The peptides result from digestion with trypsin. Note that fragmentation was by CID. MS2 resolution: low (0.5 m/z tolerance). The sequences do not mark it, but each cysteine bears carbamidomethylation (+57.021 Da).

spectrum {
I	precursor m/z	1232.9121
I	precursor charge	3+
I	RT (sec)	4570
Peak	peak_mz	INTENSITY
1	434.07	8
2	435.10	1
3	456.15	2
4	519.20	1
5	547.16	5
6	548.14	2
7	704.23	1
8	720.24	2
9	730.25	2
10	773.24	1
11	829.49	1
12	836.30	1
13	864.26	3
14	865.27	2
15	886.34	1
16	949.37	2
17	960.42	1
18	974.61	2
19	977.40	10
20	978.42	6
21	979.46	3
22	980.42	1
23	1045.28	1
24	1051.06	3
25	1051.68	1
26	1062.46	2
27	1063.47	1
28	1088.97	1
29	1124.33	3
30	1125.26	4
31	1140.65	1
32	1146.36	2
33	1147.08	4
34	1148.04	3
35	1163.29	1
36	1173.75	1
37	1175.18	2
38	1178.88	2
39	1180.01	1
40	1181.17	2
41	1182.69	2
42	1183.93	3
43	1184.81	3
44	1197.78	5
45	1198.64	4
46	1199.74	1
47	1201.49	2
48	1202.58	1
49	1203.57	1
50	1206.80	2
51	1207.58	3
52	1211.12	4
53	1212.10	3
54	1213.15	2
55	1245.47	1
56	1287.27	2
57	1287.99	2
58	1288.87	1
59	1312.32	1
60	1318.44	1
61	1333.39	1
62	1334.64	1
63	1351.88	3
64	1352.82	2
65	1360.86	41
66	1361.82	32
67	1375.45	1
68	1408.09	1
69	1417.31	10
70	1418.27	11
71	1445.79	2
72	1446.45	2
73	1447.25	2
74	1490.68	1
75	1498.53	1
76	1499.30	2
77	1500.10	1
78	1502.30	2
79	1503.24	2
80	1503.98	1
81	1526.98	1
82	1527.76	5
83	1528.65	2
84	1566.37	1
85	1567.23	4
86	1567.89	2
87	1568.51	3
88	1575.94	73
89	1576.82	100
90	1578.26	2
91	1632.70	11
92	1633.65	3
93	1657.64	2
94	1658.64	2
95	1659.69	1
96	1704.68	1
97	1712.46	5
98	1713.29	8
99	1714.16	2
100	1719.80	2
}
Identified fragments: b3 at 434.07 | b3 iso1 at 435.10 | b4 at 547.16 | b4 iso1 at 548.14 | b7 at 864.26 | b7 iso1 at 865.27 | b8 at 977.40 | b8 iso1 at 978.42 | y20^2 at 1147.08 | y21^2 at 1211.12 | y24^2 at 1360.86 | y25^2 at 1417.31 | y28^2 at 1575.94 | y29^2 at 1632.70 | y30^2 at 1712.46
Likeliest peptide: CLCLPGYIPSDKPNYCTPLNSALNLDKESDLE - 0.99
Mods: only the fixed ones | Calculated mass: 3695.7157 Da | Mass error: -0.3 ppm | Matched intensity: 38% | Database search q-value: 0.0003 | Precursor neutral mass: 3695.714 Da | Order not shown by the fragments: C1-L2, P5-Y7, P9-D11, P13-E32